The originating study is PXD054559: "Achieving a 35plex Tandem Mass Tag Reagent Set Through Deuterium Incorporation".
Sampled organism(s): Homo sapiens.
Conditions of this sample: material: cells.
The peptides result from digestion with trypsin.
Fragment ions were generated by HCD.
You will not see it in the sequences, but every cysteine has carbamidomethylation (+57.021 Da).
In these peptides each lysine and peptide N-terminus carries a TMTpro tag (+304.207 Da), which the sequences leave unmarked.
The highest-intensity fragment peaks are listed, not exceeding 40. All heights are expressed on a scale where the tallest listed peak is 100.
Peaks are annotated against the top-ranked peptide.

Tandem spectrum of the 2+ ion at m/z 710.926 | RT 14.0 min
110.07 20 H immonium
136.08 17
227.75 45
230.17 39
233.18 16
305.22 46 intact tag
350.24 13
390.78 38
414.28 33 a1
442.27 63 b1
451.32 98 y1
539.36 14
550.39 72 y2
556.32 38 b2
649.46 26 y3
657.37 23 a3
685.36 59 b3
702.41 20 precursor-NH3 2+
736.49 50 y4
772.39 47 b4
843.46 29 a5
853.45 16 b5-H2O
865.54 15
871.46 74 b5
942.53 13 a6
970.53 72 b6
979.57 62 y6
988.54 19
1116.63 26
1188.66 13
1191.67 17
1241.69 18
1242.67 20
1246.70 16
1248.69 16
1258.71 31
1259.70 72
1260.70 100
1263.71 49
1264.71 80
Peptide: HNESVVK
Probability correct: 99%
Competing matches: nothing close
Modified residues: only the fixed ones | Chemical formula: C50[13C]14H107N13[15N]4O18 | Matched intensity: 56% | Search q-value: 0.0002 | Precursor neutral mass: 1419.837 Da